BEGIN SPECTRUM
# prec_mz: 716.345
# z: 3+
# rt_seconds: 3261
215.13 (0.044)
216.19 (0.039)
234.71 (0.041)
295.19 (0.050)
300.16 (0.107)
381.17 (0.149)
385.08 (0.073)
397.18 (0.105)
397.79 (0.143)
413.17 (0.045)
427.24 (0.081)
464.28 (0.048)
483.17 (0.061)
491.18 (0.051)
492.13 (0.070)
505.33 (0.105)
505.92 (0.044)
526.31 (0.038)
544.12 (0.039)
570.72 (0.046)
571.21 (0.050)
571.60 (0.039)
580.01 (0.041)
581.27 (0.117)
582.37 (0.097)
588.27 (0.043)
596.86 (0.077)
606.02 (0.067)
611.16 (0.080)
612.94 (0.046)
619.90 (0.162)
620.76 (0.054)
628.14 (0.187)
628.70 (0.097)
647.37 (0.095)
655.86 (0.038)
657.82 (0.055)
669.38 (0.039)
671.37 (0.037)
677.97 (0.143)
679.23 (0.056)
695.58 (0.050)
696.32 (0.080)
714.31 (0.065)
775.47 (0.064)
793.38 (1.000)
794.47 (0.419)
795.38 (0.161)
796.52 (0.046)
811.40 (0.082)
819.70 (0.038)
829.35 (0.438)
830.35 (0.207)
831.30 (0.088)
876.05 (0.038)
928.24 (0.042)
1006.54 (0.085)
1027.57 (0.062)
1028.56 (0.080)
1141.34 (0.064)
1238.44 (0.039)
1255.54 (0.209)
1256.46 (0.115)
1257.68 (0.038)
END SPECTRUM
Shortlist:
- DVVREDDPTNNVPDSIFSK (confidence 99%)
Elemental formula: C91H143N25O35; Theoretical neutral mass: 2146.0178 Da; Bonds covered: 11 of 18; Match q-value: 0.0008; Neutral mass: 2146.013 Da; Peptide ends: one end was not made by the enzyme; Order taken from the database: D1-V2, V3-E5, P8-T9, S15-I16, F17-K19
Peak annotations:
y3: 381.17
y5: 581.27
y6: 696.32
y7: 793.38
y7++: 397.18
y9: 1006.54
b2: 215.13
b5++: 300.16
b6: 714.31
b7: 829.35
b9: 1027.57
b11: 1255.54
b11++: 628.14
b12++: 677.97
b7-H2O: 811.40
b9-H2O++: 505.33
y7 isotope: 794.47
b7 isotope: 830.35
b11 isotope: 1256.46

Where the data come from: Sample origin: Arabidopsis thaliana. The sample: genotype: DCS5 overexpression (YFP tag); treatment: immunoprecipitation bait DCS5 (YFP tag). The sample was digested using trypsin. Tandem mass spectra were obtained on Orbitrap Fusion by means of HCD fragmentation. The fragment scans are low resolution (about ±0.5 m/z).